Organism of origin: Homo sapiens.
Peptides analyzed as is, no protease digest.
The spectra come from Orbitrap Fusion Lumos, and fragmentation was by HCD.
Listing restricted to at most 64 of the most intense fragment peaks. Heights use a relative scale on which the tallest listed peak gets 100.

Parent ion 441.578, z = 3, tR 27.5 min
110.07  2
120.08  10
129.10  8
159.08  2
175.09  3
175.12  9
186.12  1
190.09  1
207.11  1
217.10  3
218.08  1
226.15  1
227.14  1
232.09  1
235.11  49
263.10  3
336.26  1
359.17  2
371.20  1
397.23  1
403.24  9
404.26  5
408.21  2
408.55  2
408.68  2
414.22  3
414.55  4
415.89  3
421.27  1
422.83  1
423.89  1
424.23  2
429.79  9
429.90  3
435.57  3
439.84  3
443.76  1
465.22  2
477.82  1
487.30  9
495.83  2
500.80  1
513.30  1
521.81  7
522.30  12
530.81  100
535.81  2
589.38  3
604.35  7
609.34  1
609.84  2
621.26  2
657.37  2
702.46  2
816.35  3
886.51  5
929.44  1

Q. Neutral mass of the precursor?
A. Take the m/z, subtract 1.00728, multiply what remains by 3, and you get 1321.712 Da.

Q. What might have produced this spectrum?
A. DFSDRIGKTKR
P(correct): 99%

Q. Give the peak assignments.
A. {"175.12": "y1", "404.26": "y3", "589.38": "y5", "702.46": "y6", "429.79": "y7^2", "487.30": "y8^2", "530.81": "y9^2", "604.35": "y10^2", "403.24": "y10^3", "263.10": "b2", "621.26": "b5", "421.27": "y7-NH3^2", "521.81": "y9-H2O^2", "522.30": "y9-NH3^2", "359.17": "b6-NH3^2", "235.11": "a2", "435.57": "parent-H2O^3", "186.12": "int. GK", "120.08": "immonium F"}